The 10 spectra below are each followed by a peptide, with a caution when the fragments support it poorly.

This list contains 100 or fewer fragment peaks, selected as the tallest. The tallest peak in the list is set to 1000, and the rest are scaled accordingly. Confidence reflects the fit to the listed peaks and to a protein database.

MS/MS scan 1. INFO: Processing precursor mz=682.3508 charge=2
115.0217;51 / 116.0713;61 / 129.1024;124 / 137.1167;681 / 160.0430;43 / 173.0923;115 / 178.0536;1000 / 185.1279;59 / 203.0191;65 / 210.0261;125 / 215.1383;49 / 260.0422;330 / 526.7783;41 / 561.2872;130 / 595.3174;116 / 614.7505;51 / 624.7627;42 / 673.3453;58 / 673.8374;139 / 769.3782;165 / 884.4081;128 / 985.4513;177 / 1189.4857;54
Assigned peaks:
* 185.13 = y1
* 884.41 = y8
* 985.45 = y9
* 561.29 = y10^2
* 595.32 = b5
* 769.38 = b7
* 215.14 = a2
* 673.35 = prec-H2O^2
* 673.84 = prec-NH3^2
Suggested sequence: ELK[Label:13C(6)15N(2)]TDSSPNQAR[Label:13C(6)15N(4)] [0.99]
Calculated monoisotopic mass: 1362.6858 Da | Explained intensity: 27% | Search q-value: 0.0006

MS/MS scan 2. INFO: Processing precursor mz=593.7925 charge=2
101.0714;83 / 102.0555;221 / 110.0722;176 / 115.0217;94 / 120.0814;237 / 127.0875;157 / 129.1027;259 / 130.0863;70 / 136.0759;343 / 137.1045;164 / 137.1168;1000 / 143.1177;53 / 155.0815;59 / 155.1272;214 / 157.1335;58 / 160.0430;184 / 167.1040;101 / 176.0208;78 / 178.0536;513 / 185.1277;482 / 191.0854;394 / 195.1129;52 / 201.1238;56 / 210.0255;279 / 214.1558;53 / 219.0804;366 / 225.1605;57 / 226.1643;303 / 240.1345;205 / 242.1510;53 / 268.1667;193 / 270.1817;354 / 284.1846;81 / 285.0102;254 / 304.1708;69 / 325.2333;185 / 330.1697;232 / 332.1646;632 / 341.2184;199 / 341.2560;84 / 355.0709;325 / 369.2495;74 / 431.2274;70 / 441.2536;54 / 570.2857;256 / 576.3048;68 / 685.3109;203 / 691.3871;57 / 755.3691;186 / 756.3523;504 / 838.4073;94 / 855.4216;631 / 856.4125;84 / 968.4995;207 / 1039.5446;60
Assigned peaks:
* 185.13 = y1
* 570.29 = y4
* 685.31 = y5
* 756.35 = y6
* 855.42 = y7
* 968.50 = y8
* 1039.54 = y9
* 219.08 = b2
* 332.16 = b3
* 155.08 = b2-CH4SO
* 268.17 = b3-CH4SO
* 191.09 = a2
* 304.17 = a3
* 101.07 = Q immonium
* 102.06 = E immonium
Suggested sequence: M[Oxidation]ALVADEQQR[Label:13C(6)15N(4)] [0.99]
Calculated monoisotopic mass: 1185.5687 Da | Explained intensity: 38% | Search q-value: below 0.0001

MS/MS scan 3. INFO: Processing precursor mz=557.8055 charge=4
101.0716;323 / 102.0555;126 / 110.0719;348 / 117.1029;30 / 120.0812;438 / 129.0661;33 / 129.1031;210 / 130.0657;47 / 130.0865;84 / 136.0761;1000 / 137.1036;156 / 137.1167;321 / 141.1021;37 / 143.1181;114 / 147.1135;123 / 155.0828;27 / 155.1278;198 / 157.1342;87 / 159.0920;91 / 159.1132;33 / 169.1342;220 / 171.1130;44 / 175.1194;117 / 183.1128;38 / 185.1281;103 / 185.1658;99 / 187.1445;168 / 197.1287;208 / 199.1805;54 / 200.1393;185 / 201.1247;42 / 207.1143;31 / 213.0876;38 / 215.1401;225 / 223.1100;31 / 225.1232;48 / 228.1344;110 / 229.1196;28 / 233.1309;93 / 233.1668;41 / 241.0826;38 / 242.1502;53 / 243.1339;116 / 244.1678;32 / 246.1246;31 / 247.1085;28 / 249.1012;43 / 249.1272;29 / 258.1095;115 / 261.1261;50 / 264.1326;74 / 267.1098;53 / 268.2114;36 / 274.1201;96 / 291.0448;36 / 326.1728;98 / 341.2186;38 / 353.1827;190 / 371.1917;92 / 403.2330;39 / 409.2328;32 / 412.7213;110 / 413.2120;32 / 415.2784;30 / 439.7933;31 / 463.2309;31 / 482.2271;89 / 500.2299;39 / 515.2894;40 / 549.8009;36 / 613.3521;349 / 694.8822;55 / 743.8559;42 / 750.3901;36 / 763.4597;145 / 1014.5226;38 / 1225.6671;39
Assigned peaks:
* 155.13 = y1
* 268.21 = y2
* 415.28 = y3
* 763.46 = y6
* 515.29 = y8^2
* 1225.67 = y10
* 613.35 = y10^2
* 409.23 = y10^3
* 694.88 = y11^2
* 243.13 = b2
* 371.19 = b3
* 500.23 = b4
* 137.12 = y1-H2O
* 750.39 = y12-NH3^2
* 225.12 = b2-H2O
* 353.18 = b3-H2O
* 482.23 = b4-H2O
* 102.06 = a1
* 215.14 = a2
* 169.13 = int PV-CO
* 197.13 = int PV
* 200.14 = int VQ-CO
* 201.12 = int VE-CO
* 213.09 = int PD
* 228.13 = int VQ
* 229.12 = int VE
* 242.15 = int LQ
* 258.11 = int QE
* 267.11 = int EH
* 326.17 = int PVE
* 341.22 = int LVQ
* 463.23 = int PVEH
* 101.07 = Q immonium
* 110.07 = H immonium
* 120.08 = F immonium
* 136.08 = Y immonium
Suggested sequence: ELQELVQYPVEHPDK[Label:13C(6)15N(2)]FLK[Label:13C(6)15N(2)] [0.99]
Calculated monoisotopic mass: 2227.1860 Da | Explained intensity: 67% | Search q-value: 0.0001

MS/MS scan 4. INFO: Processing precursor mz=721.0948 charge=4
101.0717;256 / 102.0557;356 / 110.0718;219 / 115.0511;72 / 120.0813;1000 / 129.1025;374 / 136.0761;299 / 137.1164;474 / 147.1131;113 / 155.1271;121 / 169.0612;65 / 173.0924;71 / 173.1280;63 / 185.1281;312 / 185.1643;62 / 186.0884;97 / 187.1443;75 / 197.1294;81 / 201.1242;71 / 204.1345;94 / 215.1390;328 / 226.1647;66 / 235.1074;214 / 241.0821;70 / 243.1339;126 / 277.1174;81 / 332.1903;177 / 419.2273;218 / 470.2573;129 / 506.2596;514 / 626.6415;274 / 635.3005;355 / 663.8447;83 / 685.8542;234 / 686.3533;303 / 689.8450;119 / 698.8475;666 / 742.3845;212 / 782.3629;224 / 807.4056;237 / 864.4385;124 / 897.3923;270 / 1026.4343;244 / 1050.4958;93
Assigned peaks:
* 147.11 = y1
* 204.13 = y2
* 332.19 = y4
* 419.23 = y5
* 506.26 = y6
* 635.30 = y7
* 782.36 = y8
* 897.39 = y9
* 1026.43 = y10
* 243.13 = b2
* 742.38 = b6
* 686.35 = b11^2
* 807.41 = b13^2
* 864.44 = b15^2
* 1050.50 = b18^2
* 129.10 = y1-H2O
* 215.14 = a2
* 115.05 = int GG
* 186.09 = int GQ
* 277.12 = int FE
* 101.07 = Q immonium
* 102.06 = E immonium
* 110.07 = H immonium
* 120.08 = F immonium
* 136.08 = Y immonium
Suggested sequence: LEKEIETYHN[Deamidated]LLEGGQEDFESSGAGK [0.50]; LEKEIETYHNLLEGGQEDFESSGAGK picked at isotope +1 [0.20]; anything else [0.30]

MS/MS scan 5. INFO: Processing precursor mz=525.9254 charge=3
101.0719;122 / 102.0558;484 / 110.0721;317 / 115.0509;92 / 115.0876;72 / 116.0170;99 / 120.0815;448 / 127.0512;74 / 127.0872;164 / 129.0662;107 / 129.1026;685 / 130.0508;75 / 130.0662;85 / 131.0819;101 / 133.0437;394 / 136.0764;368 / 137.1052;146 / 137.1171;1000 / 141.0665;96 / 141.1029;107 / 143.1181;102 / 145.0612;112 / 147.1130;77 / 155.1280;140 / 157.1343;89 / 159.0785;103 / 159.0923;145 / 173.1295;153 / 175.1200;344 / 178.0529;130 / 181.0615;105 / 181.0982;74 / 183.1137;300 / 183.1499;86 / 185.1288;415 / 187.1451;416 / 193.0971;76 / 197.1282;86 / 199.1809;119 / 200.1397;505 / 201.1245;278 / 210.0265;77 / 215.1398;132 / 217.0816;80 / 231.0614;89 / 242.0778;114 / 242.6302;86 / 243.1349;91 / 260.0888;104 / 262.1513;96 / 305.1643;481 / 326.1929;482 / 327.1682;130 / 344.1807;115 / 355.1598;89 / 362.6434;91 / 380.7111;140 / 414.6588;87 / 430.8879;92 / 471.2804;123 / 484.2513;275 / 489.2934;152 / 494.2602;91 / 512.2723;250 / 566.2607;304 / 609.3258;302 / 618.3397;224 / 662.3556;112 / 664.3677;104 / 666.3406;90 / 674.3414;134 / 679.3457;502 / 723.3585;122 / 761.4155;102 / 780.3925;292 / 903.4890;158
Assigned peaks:
* 155.13 = y1
* 326.19 = y3
* 512.27 = y4
* 609.33 = y5
* 305.16 = y5^2
* 666.34 = y6
* 723.36 = y7
* 780.39 = y8
* 137.12 = y1-H2O
* 494.26 = y4-H2O
* 489.29 = b5-H2O
* 618.34 = b6-H2O
* 102.06 = a1
* 159.08 = a2
* 133.04 = C(cam) immonium
* 159.09 = W immonium
Suggested sequence: EGAK[Label:13C(6)15N(2)]LEC[Carbamidomethyl]GGGPWGNK[Label:13C(6)15N(2)] [0.99]
Calculated monoisotopic mass: 1574.7482 Da | Explained intensity: 32% | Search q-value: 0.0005

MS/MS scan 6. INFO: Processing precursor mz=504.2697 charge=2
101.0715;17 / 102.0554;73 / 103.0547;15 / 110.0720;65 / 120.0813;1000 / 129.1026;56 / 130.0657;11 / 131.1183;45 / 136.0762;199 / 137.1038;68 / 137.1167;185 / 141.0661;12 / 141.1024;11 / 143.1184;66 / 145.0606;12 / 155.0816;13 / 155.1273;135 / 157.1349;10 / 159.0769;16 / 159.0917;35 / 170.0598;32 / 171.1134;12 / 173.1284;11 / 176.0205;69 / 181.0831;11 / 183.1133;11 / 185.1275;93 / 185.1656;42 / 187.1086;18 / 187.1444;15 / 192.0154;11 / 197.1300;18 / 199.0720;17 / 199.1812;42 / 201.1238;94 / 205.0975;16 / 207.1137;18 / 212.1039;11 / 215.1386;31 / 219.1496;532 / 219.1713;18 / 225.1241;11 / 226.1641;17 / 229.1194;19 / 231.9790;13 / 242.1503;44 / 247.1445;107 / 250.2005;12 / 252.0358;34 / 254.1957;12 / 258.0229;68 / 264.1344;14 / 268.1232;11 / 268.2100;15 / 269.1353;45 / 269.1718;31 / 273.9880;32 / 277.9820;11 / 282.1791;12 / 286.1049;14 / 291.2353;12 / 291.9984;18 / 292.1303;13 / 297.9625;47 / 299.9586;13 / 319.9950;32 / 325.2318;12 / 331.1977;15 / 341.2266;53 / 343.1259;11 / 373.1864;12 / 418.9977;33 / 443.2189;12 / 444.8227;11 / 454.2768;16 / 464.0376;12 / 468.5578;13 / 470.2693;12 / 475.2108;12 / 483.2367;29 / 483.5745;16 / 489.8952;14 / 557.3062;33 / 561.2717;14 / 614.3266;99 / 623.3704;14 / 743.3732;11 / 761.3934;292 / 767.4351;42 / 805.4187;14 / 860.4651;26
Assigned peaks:
* 155.13 = y1
* 254.20 = y2
* 341.23 = y3
* 470.27 = y4
* 557.31 = y5
* 614.33 = y6
* 761.39 = y7
* 860.47 = y8
* 247.14 = b2
* 137.12 = y1-H2O
* 743.37 = y7-H2O
* 219.15 = a2
* 145.06 = int GS
* 187.11 = int SV
* 205.10 = int FG
* 292.13 = int FGS
* 102.06 = E immonium
* 120.08 = F immonium
Suggested sequence: FVFGSESVK[Label:13C(6)15N(2)] [0.99]
Calculated monoisotopic mass: 1006.5215 Da | Explained intensity: 57% | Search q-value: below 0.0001

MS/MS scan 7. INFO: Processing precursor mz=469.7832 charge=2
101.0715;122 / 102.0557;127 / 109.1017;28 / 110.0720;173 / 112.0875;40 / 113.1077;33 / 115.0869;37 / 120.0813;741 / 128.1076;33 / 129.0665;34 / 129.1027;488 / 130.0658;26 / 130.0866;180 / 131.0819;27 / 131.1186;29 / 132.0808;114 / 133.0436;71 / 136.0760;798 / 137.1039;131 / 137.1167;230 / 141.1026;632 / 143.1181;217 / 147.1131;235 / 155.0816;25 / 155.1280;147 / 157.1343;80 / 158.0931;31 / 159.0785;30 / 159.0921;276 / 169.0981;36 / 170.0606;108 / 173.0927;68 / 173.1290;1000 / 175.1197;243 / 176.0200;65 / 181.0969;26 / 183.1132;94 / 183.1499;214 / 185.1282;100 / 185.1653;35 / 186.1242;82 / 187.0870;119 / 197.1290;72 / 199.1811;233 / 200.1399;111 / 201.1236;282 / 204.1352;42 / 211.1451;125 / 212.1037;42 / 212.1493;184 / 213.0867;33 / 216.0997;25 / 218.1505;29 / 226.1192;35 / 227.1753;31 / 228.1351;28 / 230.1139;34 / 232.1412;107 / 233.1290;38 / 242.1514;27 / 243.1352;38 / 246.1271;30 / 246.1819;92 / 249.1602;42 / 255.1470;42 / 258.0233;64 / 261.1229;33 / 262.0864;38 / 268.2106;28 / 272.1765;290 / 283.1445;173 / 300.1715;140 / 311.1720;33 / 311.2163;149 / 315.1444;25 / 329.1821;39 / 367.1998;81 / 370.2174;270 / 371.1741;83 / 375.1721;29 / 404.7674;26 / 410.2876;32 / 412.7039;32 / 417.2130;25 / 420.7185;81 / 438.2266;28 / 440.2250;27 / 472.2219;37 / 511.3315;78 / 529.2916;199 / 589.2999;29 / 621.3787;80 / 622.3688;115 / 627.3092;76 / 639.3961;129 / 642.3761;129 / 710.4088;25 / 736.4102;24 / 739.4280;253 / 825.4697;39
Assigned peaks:
* 155.13 = y1
* 212.15 = y2
* 311.22 = y3
* 410.29 = y4
* 511.33 = y5
* 639.40 = y6
* 825.47 = y7
* 300.17 = b2
* 137.12 = y1-H2O
* 621.38 = y6-H2O
* 622.37 = y6-NH3
* 272.18 = a2
* 101.07 = Q immonium
* 159.09 = W immonium
Suggested sequence: LWQTVVGK[Label:13C(6)15N(2)] [0.90]
Calculated monoisotopic mass: 937.5477 Da | Explained intensity: 17% | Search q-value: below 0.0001

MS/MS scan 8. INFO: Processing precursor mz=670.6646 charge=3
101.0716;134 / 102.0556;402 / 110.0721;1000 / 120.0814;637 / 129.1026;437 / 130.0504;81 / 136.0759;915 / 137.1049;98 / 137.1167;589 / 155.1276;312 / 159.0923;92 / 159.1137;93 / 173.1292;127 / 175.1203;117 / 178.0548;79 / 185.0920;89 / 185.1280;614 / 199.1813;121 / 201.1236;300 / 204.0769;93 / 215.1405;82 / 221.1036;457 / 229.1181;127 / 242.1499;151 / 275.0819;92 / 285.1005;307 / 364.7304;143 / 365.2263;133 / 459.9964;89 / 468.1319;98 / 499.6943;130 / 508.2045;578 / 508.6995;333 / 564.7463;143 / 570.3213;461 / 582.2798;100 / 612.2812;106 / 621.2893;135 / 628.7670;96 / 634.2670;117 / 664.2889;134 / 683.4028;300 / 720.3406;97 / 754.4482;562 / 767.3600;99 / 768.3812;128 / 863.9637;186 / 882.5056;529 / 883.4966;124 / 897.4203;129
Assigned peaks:
* 185.13 = y1
* 570.32 = y5
* 683.40 = y6
* 754.45 = y7
* 882.51 = y8
* 285.10 = b2
* 634.27 = b5
* 508.20 = b8^2
* 564.75 = b9^2
* 628.77 = b10^2
* 664.29 = b11^2
* 221.10 = b2-CH4SO
* 201.12 = int DI-CO
* 229.12 = int DI
* 242.15 = int IQ
* 101.07 = Q immonium
* 102.06 = E immonium
* 110.07 = H immonium
* 120.08 = F immonium
Suggested sequence: M[Oxidation]HTTFEHDIQALGTQVR[Label:13C(6)15N(4)] [0.99]
Calculated monoisotopic mass: 2008.9664 Da | Explained intensity: 56% | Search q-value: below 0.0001

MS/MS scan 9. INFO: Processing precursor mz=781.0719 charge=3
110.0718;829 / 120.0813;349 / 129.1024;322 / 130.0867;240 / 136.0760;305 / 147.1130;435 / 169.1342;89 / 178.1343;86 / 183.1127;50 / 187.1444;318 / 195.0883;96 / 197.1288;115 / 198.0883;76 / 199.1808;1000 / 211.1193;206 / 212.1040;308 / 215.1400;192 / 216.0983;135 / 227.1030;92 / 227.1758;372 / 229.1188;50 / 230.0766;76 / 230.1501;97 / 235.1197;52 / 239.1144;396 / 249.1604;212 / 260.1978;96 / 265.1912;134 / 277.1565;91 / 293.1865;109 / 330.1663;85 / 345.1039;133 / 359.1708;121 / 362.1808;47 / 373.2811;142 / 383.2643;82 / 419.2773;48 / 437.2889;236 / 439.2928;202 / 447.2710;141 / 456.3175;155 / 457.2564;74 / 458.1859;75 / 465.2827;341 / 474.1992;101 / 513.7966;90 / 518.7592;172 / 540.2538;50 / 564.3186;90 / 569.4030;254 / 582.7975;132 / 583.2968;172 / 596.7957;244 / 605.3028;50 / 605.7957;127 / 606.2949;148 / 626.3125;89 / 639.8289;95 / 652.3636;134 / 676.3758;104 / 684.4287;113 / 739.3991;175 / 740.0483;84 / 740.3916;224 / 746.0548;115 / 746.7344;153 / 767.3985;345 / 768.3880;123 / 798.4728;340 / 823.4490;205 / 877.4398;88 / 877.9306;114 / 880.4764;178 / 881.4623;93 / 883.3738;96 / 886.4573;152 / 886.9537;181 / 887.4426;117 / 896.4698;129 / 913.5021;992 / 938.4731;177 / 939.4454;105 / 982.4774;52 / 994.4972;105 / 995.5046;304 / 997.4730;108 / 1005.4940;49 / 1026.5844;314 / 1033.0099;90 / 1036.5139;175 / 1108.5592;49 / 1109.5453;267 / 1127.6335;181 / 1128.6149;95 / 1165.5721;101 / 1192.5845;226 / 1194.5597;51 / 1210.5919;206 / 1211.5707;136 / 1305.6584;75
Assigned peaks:
* 147.11 = y1
* 939.45 = y7
* 1036.51 = y8
* 518.76 = y8^2
* 1033.01 = y16^2
* 277.16 = b2
* 982.48 = b7
* 540.25 = b8^2
* 1192.58 = b9
* 596.80 = b9^2
* 1305.66 = b10
* 130.09 = y1-NH3
* 249.16 = a2
* 136.08 = Y immonium
Suggested sequence: LYAEE[Carbamidomethyl]RYPILPEYLQC[Carbamidomethyl]VK [0.20]; LYAE[Carbamidomethyl]ERYPILPEYLQC[Carbamidomethyl]VK [0.20]; anything else [0.60]

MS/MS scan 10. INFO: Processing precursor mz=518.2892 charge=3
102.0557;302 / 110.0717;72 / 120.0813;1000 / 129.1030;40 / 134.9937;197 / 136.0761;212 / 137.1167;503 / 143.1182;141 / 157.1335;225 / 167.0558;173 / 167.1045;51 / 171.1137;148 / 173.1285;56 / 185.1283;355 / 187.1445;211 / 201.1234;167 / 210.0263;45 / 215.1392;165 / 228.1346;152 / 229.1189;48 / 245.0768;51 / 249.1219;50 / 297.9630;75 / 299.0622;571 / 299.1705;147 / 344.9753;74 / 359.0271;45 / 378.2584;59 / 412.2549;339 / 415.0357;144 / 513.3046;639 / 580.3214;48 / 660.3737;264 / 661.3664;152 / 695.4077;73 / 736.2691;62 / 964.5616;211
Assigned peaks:
* 299.17 = y2
* 412.25 = y3
* 513.30 = y4
* 660.37 = y5
* 185.13 = b2
* 378.26 = b4
* 157.13 = a2
* 143.12 = int GI-CO
* 171.11 = int GI
* 187.14 = int TL-CO
* 215.14 = int TL
* 228.13 = int LN
* 245.08 = int DE
* 249.12 = int FT
* 102.06 = E immonium
* 120.08 = F immonium
Suggested sequence: ALK[Label:13C(6)15N(2)]GIGTDEFTLNR[Label:13C(6)15N(4)] [0.85]; anything else [0.15]
Calculated monoisotopic mass: 1551.8376 Da | Explained intensity: 58% | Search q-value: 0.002

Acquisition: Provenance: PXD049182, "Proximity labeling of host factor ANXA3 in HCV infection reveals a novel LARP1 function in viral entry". The sample: organism: Homo sapiens; hepatitis C virus; strain: Huh7.5; material: cell lysate streptavidin pull-down; extract: biotinylated proteins, streptavidin enrichment, in-gel trypsin digest. Protein digestion was performed with trypsin. Which instrument and fragmentation? Q Exactive and HCD.